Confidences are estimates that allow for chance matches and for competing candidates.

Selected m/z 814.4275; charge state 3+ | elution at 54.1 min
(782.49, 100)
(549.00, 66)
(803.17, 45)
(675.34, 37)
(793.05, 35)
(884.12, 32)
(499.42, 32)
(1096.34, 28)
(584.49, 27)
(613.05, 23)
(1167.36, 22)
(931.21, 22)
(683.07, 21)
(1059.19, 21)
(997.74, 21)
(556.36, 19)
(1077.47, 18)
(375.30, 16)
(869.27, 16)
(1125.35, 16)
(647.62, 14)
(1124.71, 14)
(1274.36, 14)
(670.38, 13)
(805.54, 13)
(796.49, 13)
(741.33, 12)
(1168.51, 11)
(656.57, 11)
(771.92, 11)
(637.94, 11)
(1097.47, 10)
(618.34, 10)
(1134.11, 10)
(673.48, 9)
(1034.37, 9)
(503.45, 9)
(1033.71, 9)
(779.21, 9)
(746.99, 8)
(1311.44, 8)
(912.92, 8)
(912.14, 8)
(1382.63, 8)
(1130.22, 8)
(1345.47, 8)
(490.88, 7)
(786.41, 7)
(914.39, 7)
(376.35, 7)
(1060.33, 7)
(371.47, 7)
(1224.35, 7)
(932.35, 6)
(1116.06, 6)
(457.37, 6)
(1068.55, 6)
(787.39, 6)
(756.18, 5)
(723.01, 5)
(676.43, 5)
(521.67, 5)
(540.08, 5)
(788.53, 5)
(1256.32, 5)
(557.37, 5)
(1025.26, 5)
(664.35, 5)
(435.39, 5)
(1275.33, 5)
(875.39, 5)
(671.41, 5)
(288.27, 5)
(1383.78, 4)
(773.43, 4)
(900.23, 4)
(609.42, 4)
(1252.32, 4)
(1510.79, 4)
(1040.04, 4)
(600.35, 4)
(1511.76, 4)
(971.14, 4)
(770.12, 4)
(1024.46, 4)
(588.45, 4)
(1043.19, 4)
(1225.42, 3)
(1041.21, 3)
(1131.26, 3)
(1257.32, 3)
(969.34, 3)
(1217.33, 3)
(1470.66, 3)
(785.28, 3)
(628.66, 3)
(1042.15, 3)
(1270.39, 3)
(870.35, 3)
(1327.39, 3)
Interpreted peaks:
| m/z | ion |
|---|---|
| 499.42 | b(7)^2 |
| 549.00 | b(8)^2 |
| 613.05 | b(10)^2 |
| 618.34 | y(5) |
| 637.94 | y(12)^2 |
| 656.57 | b(11)^2 |
| 670.38 | b(4) |
| 671.41 | b(4) 13C |
| 673.48 | y(13)^2 |
| 675.34 | y(6) |
| 676.43 | y(6) 13C |
| 741.33 | b(5) |
| 803.17 | y(7) |
| 869.27 | b(6) |
| 870.35 | b(6) 13C |
| 884.12 | b(15)^2 |
| 931.21 | y(8) |
| 932.35 | y(8) 13C |
| 1034.37 | b(18)^2 |
| 1059.19 | y(9) |
| 1060.33 | y(9) 13C |
| 1077.47 | b(19)^2 |
| 1096.34 | b(8) |
| 1097.47 | b(8) 13C |
| 1130.22 | y(10) |
| 1131.26 | y(10) 13C |
| 1134.11 | b(20)^2 |
| 1167.36 | b(9) |
| 1168.51 | b(9) 13C |
| 1217.33 | y(11) |
| 1224.35 | b(10) |
| 1225.42 | b(10) 13C |
| 1274.36 | y(12) |
| 1275.33 | y(12) 13C |
| 1311.44 | b(11) |
| 1345.47 | y(13) |
| 1382.63 | b(12) |
| 1383.78 | b(12) 13C |
| 1510.79 | b(13) |
| 1511.76 | b(13) 13C |
Call: (+229.16)-NLVNAQQVAGSAQQQGDQSIR, 0.99
Chemical formula: C97[13C]4H170N33[15N]O36; Precursor mass error: -0.6 ppm; Bond coverage: 16 of 20; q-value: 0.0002; Taxon: Homo sapiens; Neutral mass: 2440.261 Da; Order taken from the database: N1-N4, D17-Q18

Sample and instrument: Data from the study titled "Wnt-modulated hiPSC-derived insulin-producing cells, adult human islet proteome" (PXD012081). Sample species: Homo sapiens. Recorded for this sample: run type: fraction series; material: hiPSC-derived pancreatic endocrine cells and adult pancreatic islets (mixed in TMT pool); extract: basic pH reversed-phase peptide fraction. Digestion protease: trypsin. Note that the data were acquired on Orbitrap Fusion with CID fragmentation. The fragment scans are low resolution (about ±0.5 m/z).